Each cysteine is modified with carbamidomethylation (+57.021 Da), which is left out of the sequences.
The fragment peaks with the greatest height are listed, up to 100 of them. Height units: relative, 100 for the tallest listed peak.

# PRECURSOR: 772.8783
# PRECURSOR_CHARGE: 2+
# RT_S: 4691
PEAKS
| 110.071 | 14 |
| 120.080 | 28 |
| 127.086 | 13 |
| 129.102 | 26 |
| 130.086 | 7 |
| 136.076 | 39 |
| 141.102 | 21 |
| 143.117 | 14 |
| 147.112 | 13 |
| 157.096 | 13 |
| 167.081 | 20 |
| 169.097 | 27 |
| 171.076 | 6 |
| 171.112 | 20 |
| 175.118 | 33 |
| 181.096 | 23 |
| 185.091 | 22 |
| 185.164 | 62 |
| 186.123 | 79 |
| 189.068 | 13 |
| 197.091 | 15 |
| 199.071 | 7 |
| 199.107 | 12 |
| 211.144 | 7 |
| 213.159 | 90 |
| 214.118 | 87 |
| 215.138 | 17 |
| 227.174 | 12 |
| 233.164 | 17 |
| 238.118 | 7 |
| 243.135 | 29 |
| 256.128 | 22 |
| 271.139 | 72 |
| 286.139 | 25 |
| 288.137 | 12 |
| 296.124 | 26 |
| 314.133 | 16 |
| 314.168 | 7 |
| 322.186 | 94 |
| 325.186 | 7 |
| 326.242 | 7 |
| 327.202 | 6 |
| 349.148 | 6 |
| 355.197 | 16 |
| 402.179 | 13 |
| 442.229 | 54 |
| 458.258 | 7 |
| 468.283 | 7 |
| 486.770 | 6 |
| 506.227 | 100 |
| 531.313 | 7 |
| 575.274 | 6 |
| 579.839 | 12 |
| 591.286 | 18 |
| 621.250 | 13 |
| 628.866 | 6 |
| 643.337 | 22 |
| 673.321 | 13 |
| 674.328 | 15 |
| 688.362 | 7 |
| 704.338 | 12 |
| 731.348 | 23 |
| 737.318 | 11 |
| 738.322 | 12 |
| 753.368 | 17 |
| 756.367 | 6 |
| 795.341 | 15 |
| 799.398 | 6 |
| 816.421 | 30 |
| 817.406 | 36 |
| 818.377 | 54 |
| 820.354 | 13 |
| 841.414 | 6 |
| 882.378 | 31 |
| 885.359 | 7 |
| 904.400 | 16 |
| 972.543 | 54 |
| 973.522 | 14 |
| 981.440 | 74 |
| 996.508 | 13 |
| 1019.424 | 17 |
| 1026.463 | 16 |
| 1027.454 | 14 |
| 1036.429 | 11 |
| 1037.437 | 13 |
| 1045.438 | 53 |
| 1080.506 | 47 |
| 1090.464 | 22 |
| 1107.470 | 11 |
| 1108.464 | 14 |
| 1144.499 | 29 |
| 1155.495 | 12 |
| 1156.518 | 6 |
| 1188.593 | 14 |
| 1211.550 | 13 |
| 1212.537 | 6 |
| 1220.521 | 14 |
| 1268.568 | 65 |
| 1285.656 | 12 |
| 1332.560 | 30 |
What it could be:
- VLLEADSPVDPM(+15.99)DK	high
Formula: C66H109N15O25S
Explained intensity: 20%
Protein match: TRPA1 (MEDL_34026, A0A8S3SII9)
Position in protein: 665-678
Protein's organism: Mytilus edulis
Order not shown by the fragments: V1-L2, S7-V9, P11-D13
Marked peaks:
506.227,y4
213.159,b2
185.164,a2
442.229,y4-64
129.102,y1-18
1090.464,y10
753.368,y7-64
1019.424,y9
904.400,y8
1026.463,y10-64
621.250,y5
147.112,y1
326.242,b3
130.086,y1-17
Looks chimeric with: NVGMVYSGM(+15.99)GPDFR, 2+, precursor 773.34. Ions: y1 175.118, b2 214.118, b3 271.139, y2 322.186, b4 402.179, y5 591.286, y6 738.322, y7 795.341, y9 1045.438, y10 1144.499, y12 1332.560

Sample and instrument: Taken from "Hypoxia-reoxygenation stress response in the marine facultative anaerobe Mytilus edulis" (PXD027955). The sample was obtained from Mytilus edulis. Sample details: material: digestive gland mitochondria; extract: phosphoprotein enrichment; treatment: normoxic control. Digested with trypsin. The mass spectrometer used for acquisition was Q Exactive.